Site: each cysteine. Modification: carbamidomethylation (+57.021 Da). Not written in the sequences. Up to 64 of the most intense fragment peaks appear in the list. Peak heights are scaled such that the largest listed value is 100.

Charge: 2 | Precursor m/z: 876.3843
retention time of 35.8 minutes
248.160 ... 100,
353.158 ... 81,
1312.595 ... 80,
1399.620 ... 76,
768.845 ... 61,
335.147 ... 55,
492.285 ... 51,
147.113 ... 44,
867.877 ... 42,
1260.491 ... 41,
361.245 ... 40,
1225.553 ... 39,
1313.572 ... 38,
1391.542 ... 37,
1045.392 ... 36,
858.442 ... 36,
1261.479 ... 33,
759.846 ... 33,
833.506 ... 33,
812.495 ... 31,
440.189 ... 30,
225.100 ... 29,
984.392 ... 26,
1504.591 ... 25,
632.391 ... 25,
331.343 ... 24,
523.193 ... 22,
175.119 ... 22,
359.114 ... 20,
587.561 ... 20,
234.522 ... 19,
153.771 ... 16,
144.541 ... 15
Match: SQHSSGNGNDFEMITK (almost certain)
Modified residues: none | Molecular formula: C71H110N22O28S | Theoretical neutral mass: 1750.7581 Da | Precursor error: -2.3 ppm | Intensity explained: 66% | Cleavages seen: 8 of 15 | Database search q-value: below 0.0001 | Protein match: Translocation protein SEC62 (SEC62, Q99442) | Position in protein: 353-368 | Organism: Homo sapiens | Precursor neutral mass: 1750.754 Da
Ion assignments: 147.113 is y1+ | 225.100 is internal HS | 248.160 is y2+ | 335.147 is b3-H2O+ | 353.158 is b3+ | 361.245 is y3+ | 440.189 is b4+ | 492.285 is y4+ | 759.846 is y14-H2O++ | 768.845 is y14++ | 867.877 is p-NH3++ | 1225.553 is y11+ | 1260.491 is b12+ | 1312.595 is y12+ | 1391.542 is b13+ | 1399.620 is y13+

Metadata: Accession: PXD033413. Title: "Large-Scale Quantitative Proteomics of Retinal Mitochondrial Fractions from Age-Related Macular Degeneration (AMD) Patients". Organism(s): Homo sapiens. Conditions of this sample: material: retinal pigment epithelium, organelle-enriched fraction; clinical group: early AMD (Minnesota Grading System stage 2). Cleaved with trypsin. Measurements were performed with Orbitrap Fusion Lumos as the instrument.